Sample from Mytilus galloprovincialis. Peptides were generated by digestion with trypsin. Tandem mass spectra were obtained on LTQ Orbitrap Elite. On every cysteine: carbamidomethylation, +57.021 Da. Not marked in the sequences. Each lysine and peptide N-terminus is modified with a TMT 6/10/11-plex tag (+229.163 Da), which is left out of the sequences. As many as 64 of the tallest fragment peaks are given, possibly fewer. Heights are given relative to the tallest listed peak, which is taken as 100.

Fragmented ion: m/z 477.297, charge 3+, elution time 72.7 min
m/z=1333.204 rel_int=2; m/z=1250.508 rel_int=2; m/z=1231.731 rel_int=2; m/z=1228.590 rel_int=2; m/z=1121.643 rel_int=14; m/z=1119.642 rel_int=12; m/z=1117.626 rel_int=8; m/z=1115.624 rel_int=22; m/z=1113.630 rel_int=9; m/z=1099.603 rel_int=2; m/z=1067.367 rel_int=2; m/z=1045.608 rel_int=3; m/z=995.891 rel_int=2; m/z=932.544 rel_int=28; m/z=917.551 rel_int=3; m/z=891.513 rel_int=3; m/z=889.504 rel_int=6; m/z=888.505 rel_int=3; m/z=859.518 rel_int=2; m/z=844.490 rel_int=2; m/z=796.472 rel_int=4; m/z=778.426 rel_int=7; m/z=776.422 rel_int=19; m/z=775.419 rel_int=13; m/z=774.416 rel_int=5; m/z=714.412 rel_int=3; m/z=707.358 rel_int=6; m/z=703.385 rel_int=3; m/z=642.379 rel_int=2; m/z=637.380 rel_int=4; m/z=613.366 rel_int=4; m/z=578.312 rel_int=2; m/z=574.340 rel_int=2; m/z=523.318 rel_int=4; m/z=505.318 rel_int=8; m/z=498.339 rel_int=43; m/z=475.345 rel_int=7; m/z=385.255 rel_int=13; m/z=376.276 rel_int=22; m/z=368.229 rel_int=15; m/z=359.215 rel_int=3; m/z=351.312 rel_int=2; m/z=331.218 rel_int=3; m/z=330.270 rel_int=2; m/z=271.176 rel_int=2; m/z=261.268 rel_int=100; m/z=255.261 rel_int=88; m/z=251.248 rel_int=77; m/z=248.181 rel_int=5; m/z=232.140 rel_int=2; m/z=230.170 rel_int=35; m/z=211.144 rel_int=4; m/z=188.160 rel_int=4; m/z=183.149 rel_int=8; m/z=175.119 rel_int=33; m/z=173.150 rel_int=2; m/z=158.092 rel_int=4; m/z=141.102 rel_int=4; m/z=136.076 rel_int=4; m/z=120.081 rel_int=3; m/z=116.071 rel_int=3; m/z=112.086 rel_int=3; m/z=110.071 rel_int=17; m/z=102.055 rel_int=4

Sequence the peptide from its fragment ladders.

Charge 3+ and m/z 477.297 put the neutral mass of the precursor at 1428.869 Da.

y ions, from the C-terminus, starting at water plus a proton (19.018):
y1 175.119: +156.101 = R
y3 385.255: +210.136 = a mass that would fit L/I + P
y4 498.339: +113.084 = L/I
y5 613.366: +115.027 = D
y6 714.412: +101.046 = T
Final y -> MH+: 715.46 = a mass that would fit E + K(+229.16), after taking off the terminal +229.16

The b ladder begins at 1.007 (a proton) and is read from the N-terminus:
b1 359.215: +358.208 = E with the terminal +229.16
b 932.544: +573.329 = a gap that this step does not resolve

Given the precursor mass, the b ion at 359.215 and the y ion at 714.412 break bonds that are 357.26 apart: K(+229.16)

Partial sequence: EKTDL<210.136>R. L is written for L/I.

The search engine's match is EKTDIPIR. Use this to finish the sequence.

- PI: calculated 210.137, observed 210.136
The whole peptide comes to 1428.871 Da, against 1428.869 measured.

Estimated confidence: 0.99
Peak annotations:
498.339: y4
230.170: tag ion
175.119: y1
932.544: b4
368.229: y3-NH3
385.255: y3
102.055: imm. E
158.092: y1-NH3
613.366: y5
523.318: b5++
331.218: a1
714.412: y6
359.215: b1
112.086: imm. R-NH3
574.340: internal KTD
271.176: y2-NH3